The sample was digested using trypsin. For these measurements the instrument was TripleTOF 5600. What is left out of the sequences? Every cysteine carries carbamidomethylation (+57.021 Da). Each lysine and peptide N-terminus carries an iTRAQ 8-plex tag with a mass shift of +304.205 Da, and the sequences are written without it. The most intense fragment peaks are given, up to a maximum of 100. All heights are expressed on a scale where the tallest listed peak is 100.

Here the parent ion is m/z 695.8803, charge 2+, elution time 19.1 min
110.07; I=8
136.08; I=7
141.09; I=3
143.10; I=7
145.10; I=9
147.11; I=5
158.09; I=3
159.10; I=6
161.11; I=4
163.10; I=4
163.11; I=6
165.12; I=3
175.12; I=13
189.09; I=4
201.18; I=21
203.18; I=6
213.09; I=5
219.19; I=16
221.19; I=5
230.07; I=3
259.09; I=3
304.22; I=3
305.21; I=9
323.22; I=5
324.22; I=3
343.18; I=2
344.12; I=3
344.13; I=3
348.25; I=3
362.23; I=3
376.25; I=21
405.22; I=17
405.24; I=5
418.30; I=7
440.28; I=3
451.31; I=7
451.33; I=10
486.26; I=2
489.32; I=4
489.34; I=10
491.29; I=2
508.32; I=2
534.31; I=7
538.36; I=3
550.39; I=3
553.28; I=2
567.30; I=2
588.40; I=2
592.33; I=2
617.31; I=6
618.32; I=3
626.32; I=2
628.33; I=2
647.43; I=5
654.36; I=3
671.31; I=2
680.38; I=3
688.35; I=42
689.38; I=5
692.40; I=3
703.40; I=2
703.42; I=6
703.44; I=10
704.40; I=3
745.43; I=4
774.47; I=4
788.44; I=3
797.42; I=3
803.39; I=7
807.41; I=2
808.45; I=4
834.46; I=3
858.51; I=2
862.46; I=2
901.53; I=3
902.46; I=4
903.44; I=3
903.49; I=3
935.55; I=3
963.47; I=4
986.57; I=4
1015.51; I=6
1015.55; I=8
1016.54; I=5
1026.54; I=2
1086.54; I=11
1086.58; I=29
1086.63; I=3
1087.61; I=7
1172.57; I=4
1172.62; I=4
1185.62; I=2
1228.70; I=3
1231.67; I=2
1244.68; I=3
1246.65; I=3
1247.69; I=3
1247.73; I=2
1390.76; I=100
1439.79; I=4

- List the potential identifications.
  - ALVDAPDMVR (confidence 99%)

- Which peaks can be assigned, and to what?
  y1-NH3 158.09 | y1 175.12 | tag ion 305.21 | a1 348.25 | b1 376.25 | y3 405.22 | b2 489.34 | b3 588.40 | y5 617.31 | y6-NH3 671.31 | y6 688.35 | b4 703.42 | b5 774.47 | y7 803.39 | y8 902.46 | y9 1015.51 | precursor 1390.76